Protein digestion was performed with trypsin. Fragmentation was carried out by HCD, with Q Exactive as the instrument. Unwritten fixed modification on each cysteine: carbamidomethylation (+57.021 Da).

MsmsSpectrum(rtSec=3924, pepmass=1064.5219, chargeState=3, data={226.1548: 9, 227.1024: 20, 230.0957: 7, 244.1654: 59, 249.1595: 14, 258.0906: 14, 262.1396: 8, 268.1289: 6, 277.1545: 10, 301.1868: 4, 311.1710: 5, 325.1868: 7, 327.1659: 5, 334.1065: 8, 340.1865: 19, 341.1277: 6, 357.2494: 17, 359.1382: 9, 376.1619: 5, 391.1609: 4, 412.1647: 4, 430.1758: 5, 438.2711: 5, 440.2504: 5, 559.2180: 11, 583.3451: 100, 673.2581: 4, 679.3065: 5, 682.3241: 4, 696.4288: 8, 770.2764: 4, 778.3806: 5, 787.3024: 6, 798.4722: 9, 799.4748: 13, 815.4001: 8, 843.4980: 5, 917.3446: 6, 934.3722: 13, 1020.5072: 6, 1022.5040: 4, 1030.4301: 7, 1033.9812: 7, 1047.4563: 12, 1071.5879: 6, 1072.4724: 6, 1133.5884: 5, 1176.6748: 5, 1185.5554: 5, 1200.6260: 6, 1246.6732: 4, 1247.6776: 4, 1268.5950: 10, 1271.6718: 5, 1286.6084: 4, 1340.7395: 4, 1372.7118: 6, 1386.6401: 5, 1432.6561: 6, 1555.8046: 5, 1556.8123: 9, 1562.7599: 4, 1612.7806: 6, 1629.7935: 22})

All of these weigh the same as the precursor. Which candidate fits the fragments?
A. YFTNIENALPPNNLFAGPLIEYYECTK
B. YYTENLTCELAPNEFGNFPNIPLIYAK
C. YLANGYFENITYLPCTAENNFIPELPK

C, sequence YLANGYFENITYLPCTAENNFIPELPK. Per candidate, the matched b and y ions number 0 for A, 0 for B and 17 for C.

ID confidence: 0.99
Annotated peaks: 226.1548 is y2-H2O, 227.1024 is PE internal, 230.0957 is PC-CO internal, 244.1654 is y2, 249.1595 is a2, 258.0906 is PC internal, 277.1545 is b2, 340.1865 is IPE internal, 341.1277 is PCT-H2O internal, 357.2494 is y3, 359.1382 is PCT internal, 376.1619 is NNF internal, 391.1609 is FEN internal, 430.1758 is PCTA internal, 559.2180 is PCTAE internal, 583.3451 is y5, 673.2581 is PCTAEN internal, 682.3241 is b6, 696.4288 is y6, 815.4001 is y14++, 843.4980 is y7, 1071.5879 is y9, 1072.4724 is b9, 1185.5554 is b10, 1200.6260 is y10, 1268.5950 is b11-H2O, 1271.6718 is y11, 1286.6084 is b11, 1372.7118 is y12, 1562.7599 is b13, 1612.7806 is y14-NH3, 1629.7935 is y14